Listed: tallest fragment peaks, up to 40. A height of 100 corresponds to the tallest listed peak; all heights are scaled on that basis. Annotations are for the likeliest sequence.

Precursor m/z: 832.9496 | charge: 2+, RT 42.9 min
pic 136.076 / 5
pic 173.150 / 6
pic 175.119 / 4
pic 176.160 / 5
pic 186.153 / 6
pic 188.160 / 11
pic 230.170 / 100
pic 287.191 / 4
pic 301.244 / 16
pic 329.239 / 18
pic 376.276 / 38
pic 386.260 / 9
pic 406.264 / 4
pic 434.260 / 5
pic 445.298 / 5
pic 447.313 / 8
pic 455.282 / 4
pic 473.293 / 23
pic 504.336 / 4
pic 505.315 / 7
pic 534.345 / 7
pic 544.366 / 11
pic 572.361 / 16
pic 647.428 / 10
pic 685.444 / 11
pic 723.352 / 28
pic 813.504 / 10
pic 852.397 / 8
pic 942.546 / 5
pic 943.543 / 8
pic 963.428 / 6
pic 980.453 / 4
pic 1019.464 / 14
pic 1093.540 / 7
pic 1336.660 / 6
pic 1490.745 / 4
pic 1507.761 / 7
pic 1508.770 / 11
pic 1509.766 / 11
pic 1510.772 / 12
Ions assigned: none
Leading candidate: no peptide assigned

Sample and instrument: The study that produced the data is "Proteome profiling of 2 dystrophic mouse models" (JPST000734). The sample material stems from Mus musculus. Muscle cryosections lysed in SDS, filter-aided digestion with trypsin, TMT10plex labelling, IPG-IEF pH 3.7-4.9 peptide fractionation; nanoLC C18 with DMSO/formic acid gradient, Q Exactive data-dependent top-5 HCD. Sample conditions: strain: C57BL/6 background; material: tibialis anterior muscle; health: mixed: healthy and Duchenne muscular dystrophy models; time: 16 weeks of age; multiplexed genotypes: wild type, mdx, mdx52 (3 mice each); fraction: IEF fraction 24. The peptides result from digestion with trypsin. Run on Q Exactive, fragmented with HCD.